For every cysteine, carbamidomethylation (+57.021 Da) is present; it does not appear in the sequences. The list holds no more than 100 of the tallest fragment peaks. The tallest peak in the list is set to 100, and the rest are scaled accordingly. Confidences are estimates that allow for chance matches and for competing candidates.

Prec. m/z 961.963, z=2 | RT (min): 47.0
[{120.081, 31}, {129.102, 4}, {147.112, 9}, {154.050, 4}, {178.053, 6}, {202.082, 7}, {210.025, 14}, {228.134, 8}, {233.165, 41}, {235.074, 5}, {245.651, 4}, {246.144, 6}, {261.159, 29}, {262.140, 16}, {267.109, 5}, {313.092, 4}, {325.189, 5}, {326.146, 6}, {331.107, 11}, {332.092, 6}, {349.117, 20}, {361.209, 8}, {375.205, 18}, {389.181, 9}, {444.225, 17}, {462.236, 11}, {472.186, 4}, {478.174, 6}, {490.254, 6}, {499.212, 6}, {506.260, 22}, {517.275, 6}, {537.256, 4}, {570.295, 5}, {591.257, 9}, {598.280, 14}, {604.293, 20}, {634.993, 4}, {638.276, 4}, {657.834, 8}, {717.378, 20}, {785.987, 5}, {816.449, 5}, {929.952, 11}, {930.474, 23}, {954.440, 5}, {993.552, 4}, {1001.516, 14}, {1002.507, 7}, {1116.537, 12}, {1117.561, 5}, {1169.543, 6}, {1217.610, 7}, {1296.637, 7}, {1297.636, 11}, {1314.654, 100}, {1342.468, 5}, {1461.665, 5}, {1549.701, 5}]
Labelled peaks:
- 147.112: y1 +K
- 262.140: y2 +D
- 361.209: y3 +V
- 490.254: y4 +E
- 604.293: y5 +N
- 717.378: y6 +L
- 816.449: y7 +V
- 930.474: y8 +N
- 1001.516: y9 +A
- 1116.537: y10 +D
- 1217.610: y11 +T
- 1314.654: y12 +P
- 657.834: y12^2+
- 1461.665: y13 +M[+15.9949]
- 261.159: b2 +FI
- 375.205: b3 +N
- 462.236: b4 +S
- 129.102: y1-H2O
- 1296.637: y12-H2O
- 1297.636: y12-NH3
- 444.225: b4-H2O
- 591.257: b5-H2O
- 233.165: a2
- 202.082: int. NS
- 228.134: int. IN
- 235.074: int. SM[+15.9949]
- 331.107: int. NSM[+15.9949]-H2O
- 349.117: int. NSM[+15.9949]
- 499.212: int. PTDAN
- 598.280: int. PTDANV
- 120.081: imm F
Shortlist:
- FINSM[+15.9949]PTDANVLNEVDK (very strong, 99%)
Monoisotopic mass: 1921.9091 Da | Backbone bonds with an ion: 15 of 16 | Measured neutral mass: 1921.911 Da | Residues whose order the peaks leave open: F1-I2

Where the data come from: The digestion used trypsin. The measurements used Q Exactive as the mass spectrometer and HCD for fragmentation.